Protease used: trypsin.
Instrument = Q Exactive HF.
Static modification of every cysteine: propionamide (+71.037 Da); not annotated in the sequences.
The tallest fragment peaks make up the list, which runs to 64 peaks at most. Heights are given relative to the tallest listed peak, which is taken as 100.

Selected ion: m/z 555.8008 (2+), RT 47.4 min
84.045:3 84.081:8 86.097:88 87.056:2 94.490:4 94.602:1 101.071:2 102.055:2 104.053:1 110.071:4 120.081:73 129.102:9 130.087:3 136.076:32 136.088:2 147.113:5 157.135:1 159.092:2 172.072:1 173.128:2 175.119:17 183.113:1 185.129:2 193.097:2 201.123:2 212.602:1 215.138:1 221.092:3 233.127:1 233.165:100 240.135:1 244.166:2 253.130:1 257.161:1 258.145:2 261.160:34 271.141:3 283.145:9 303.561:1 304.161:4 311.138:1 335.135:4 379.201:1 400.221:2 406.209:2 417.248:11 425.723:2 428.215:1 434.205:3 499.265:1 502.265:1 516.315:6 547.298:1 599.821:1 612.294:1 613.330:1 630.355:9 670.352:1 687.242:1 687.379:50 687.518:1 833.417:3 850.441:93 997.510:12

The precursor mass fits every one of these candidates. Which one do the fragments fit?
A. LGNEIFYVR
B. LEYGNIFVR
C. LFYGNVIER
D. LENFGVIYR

Choose C, LFYGNVIER.

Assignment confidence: 99%
Peak annotations:
- 233.165: a2
- 850.441: y7
- 86.097: imm. L/I
- 120.081: imm. F
- 687.379: y6
- 261.160: b2
- 136.076: imm. Y
- 175.119: y1
- 997.510: y8
- 417.248: y3
- 283.145: int. FY-CO
- 630.355: y5
- 516.315: y4
- 304.161: y2
- 335.135: int. YGN
- 221.092: int. YG
- 84.045: imm. E-H2O
- 434.205: int. YGNV
- 833.417: y7-NH3
- 271.141: int. GNV
- 406.209: b3-H2O
- 425.723: y7 2+
- 87.056: imm. N
- 400.221: y3-NH3
- 102.055: imm. E
- 193.097: int. YG-CO
- 311.138: int. FY
- 670.352: y6-NH3
- 613.330: y5-NH3
- 172.072: int. GN